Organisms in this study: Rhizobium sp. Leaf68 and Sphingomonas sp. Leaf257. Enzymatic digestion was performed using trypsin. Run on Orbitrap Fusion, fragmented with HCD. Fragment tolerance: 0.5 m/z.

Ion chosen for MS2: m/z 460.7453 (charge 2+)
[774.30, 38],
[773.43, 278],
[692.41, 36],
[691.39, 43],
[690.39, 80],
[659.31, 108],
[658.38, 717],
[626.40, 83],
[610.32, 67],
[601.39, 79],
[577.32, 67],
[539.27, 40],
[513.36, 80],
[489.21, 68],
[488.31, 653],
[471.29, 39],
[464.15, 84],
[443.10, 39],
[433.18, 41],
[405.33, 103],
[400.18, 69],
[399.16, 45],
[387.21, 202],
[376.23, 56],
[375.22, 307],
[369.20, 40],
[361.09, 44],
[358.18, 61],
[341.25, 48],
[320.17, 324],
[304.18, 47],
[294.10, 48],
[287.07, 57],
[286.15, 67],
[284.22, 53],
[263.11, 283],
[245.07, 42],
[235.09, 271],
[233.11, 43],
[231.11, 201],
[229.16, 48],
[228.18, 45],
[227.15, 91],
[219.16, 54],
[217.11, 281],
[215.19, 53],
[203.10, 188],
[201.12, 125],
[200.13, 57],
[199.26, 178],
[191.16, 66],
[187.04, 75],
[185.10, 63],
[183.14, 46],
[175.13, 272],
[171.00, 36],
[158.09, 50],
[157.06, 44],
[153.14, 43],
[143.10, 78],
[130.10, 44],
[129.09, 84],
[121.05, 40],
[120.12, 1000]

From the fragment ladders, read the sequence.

Precursor: m/z 460.7453; charge: 2+; neutral mass: 919.476 Da.

y series from the C-terminal end, starting value H2O + H+ (19.018):
y1 175.13: +156.11 = R
y2 304.18: +129.05 = E
y3 375.22: +71.04 = A
y4 488.31: +113.09 = L/I
y5 601.39: +113.08 = L/I
y6 658.38: +56.99 = G
y7 773.43: +115.05 = D
The last y ion falls 147.05 short of MH+, which corresponds to F

Series: b; read from: N-terminus; start: a proton (1.007):
b2 263.11: +262.10 = a gap consistent with D + F, or D + M(+15.99), or M + M, or V + Y
b3 320.17: +57.06 = G
b4 433.18: +113.01 = L/I

Match: FDGLIAER, calculated mass 919.476 Da. The steps do not tell L from I, so the letters chosen there are not shown by the ladders.

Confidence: high, 99%
Matched peaks:
658.38,y6
488.31,y4
320.17,b3
375.22,y3
263.11,b2
773.43,y7
175.13,y1
235.09,a2
387.21,y7++
659.31,y6 M+1
601.39,y5
489.21,y4 M+1
286.15,y2-H2O
358.18,y3-NH3
376.23,y3 M+1
158.09,y1-NH3
304.18,y2
245.07,b2-H2O
433.18,b4
471.29,y4-NH3
774.30,y7 M+1